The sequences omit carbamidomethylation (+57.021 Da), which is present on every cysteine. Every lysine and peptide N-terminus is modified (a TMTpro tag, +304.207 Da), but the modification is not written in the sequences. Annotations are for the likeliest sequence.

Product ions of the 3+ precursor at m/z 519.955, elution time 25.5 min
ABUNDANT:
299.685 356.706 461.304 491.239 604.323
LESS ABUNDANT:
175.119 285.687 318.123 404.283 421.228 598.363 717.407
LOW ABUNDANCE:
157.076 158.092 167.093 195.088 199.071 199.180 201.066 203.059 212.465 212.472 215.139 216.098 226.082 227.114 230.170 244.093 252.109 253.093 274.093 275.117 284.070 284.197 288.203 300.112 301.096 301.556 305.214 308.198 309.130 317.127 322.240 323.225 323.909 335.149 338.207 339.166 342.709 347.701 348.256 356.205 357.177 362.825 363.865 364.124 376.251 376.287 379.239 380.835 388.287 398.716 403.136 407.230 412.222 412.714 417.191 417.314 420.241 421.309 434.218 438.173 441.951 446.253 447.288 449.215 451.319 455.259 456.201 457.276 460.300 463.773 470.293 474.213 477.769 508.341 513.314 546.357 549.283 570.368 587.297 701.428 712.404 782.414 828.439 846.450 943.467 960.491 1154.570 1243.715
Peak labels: 175.119 (y1) | 335.149 (y2) | 434.218 (y3) | 491.239 (y4) | 604.323 (y5) | 717.407 (y6) | 846.450 (y7) | 960.491 (y8) | 549.283 (y9++) | 1154.570 (y10) | 404.283 (b1) | 461.304 (b2) | 598.363 (b3) | 299.685 (b3++) | 712.404 (b4) | 356.706 (b4++) | 421.228 (b5++) | 477.769 (b6++) | 158.092 (y1-NH3) | 318.123 (y2-NH3) | 417.191 (y3-NH3) | 474.213 (y4-NH3) | 587.297 (y5-NH3) | 828.439 (y7-H2O) | 943.467 (y8-NH3) | 347.701 (b4-H2O++) | 412.222 (b5-H2O++) | 412.714 (b5-NH3++) | 376.287 (a1) | 570.368 (a3) | 167.093 (internal GH-CO) | 195.088 (internal GH) | 216.098 (internal NE-CO) | 226.082 (internal NE-H2O) | 244.093 (internal NE) | 252.109 (internal HN) | 284.197 (internal IIG) | 309.130 (internal GHN) | 317.127 (internal GVC) | 339.166 (internal NEI-H2O) | 357.177 (internal NEI) | 438.173 (internal GHNE) | 305.214 (intact tag)
Top candidate: VGHNEIIGVCR
Certainty: 99%
Modified residues: only the fixed ones; Molecular formula: C60[13C]7H113N19[15N]2O19S; Theoretical neutral mass: 1556.8418 Da; Intensity explained: 72%; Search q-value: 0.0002; Protein's organism: Rattus norvegicus

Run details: organism=Rattus norvegicus. Sample conditions: material: whole brain. The protease here was trypsin. Fragment spectra were generated by HCD and measured on Orbitrap Fusion.